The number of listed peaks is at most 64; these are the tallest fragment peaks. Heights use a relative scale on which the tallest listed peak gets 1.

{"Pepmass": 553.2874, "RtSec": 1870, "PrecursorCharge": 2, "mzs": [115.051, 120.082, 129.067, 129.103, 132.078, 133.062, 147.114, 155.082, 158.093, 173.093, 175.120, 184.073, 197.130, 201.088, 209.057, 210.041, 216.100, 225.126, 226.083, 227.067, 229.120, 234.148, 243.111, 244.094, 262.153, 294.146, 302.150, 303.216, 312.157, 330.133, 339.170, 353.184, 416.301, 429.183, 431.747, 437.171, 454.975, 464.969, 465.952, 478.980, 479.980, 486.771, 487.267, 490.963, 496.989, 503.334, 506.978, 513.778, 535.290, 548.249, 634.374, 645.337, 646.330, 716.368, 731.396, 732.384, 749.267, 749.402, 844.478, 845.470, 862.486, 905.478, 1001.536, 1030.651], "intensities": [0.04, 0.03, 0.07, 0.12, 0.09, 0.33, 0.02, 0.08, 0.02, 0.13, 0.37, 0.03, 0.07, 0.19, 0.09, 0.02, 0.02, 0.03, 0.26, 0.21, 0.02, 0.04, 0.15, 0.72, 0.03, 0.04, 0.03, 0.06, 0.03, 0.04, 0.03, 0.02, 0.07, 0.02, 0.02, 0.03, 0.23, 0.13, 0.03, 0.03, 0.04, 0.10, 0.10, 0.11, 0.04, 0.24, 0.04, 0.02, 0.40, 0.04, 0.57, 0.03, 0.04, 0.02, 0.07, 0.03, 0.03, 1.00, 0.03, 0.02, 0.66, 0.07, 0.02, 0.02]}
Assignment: NQ[+0.9840]IDMSLKR, 0.60; N[+0.9840]QIDMSLKR, 0.40
The doubt is over which residue is modified.
From protein: Glomulin (GLMN, Q92990) | Location: 426-434 | Organism: Homo sapiens
Peak identities (first sequence): 749.402 -> y6 | 244.094 -> b2 | 862.486 -> y7 | 634.374 -> y5 | 175.120 -> y1 | 226.083 -> b2-H2O | 503.334 -> y4 | 227.067 -> b2-NH3 | 487.267 -> y8-H2O++ | 731.396 -> y6-H2O | 416.301 -> y3 | 303.216 -> y2 | 844.478 -> y7-H2O | 339.170 -> b3-H2O | 216.100 -> a2 | 158.093 -> y1-NH3 | 431.747 -> y7++ | 229.120 -> int ID

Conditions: The sample was sourced from Homo sapiens. The proteins underwent trypsin digestion. The method of fragmentation was HCD.